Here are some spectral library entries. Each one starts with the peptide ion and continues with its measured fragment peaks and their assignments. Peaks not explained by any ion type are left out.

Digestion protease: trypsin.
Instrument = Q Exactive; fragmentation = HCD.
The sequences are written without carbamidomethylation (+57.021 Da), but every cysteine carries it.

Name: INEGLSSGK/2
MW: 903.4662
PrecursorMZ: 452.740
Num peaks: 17
84.081 6 imm. K-NH3
86.096 100 imm. L/I
129.102 6 y1-H2O+
187.071 6 int EG
200.138 3 a2+
204.134 4 y2+
211.107 8 b2-NH3+
228.134 9 b2+
244.091 4 int NE
291.166 3 y3+
378.198 12 y4+
397.172 3 b4-NH3+
548.301 8 y6+
659.334 4 y7-H2O+
677.349 5 y7+
774.366 3 y8-NH3+
791.385 8 y8+
Estimated confidence: 0.99

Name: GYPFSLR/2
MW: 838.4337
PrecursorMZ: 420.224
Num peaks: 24
70.065 95 imm. P
86.096 3 imm. L/I
120.081 2 imm. F
136.076 58 imm. Y
158.092 2 y1-NH3+
173.129 2 int SL-CO
175.119 12 y1+
193.097 100 a2+
201.123 2 int SL
217.134 26 int PF-CO
221.092 9 b2+
245.129 10 int PF
271.175 2 y2-NH3+
288.203 2 y2+
301.175 6 y5-H2O++
310.182 81 y5++
332.161 3 int PFS
358.210 1 y3-NH3+
375.235 36 y3+
505.277 1 y4-NH3+
522.303 48 y4+
601.345 1 y5-H2O+
602.334 3 y5-NH3+
619.355 44 y5+
Estimated confidence: 0.99

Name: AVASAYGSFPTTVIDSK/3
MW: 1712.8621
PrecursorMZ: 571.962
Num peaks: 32
120.081 100 imm. F
129.102 16 y1-H2O+
136.076 34 imm. Y
143.118 84 a2+
147.113 10 y1+
159.077 7 int AS
171.113 64 b2+
199.107 12 int PT
201.124 8 int TV
216.134 7 y2-H2O+
234.145 56 y2+
242.149 15 b3+
290.112 7 int YGS-H2O
308.124 10 int YGS
311.170 10 b4-H2O+
329.183 6 b4+
349.172 23 y3+
379.162 6 int SAYG
393.176 6 int ASAY
399.223 12 int PTTV
430.740 25 y8++
462.255 31 y4+
561.324 19 y5+
627.333 13 int PTTVID
662.369 25 y6+
763.425 33 y7+
842.462 20 y8-H2O+
860.471 79 y8+
1007.536 8 y9+
1133.585 7 y11-H2O+
1151.591 10 y11+
1152.594 10 y11+ iso1
Estimated confidence: 0.99

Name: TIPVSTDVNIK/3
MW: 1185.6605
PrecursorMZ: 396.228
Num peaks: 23
84.081 12 imm. K-NH3
86.096 82 imm. L/I
88.039 6 imm. D
129.102 14 y1-H2O+
130.086 10 y1-NH3+
147.112 17 y1+
187.108 11 int VS
187.144 100 a2+
189.088 3 int ST
197.129 26 b2-H2O+
214.119 5 int VN
215.139 12 b2+
217.082 4 int TD
260.197 10 y2+
266.150 13 int PVS-H2O
284.161 8 int PVS
329.145 10 int DVN
357.213 5 y3-NH3+
374.239 11 y3+
473.307 14 y4+
588.334 14 y5+
689.387 6 y6+
776.408 7 y7+
Estimated confidence: 0.99